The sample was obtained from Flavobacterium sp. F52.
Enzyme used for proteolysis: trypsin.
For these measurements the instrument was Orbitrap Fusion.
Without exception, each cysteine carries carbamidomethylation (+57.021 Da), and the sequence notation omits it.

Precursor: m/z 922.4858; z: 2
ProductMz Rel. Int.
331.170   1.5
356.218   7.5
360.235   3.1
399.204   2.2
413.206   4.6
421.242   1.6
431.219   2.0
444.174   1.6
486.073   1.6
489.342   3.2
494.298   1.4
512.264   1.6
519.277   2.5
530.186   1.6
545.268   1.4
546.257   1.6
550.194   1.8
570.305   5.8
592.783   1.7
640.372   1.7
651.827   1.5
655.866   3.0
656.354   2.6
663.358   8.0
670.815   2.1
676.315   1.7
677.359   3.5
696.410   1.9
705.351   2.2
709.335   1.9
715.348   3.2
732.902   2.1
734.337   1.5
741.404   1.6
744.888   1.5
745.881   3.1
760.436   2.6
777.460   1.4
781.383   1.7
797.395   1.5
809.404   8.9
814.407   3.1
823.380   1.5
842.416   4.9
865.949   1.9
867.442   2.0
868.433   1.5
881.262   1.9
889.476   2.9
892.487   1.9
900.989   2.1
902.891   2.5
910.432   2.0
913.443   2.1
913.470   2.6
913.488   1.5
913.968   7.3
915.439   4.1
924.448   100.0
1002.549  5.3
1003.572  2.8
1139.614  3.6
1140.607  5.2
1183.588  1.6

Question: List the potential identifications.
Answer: LLEYWHIEKESIQR, probability 0.99

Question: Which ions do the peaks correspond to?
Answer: 356.218 [b3] | 519.277 [b4] | 570.305 [y9^2] | 663.358 [y10^2] | 705.351 [b5] | 744.888 [y11^2] | 760.436 [y6] | 809.404 [y12^2] | 842.416 [b6] | 865.949 [y13^2] | 889.476 [y7] | 913.488 [p-H2O^2] | 913.968 [p-NH3^2] | 1002.549 [y8] | 1139.614 [y9]

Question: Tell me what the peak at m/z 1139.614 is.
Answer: Ion: y9. m/z: 1139.614. Corresponds to the last 9 residues (HIEKESIQR), charge 1+.

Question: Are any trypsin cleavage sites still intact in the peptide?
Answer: Yes: after K9 (1 in all).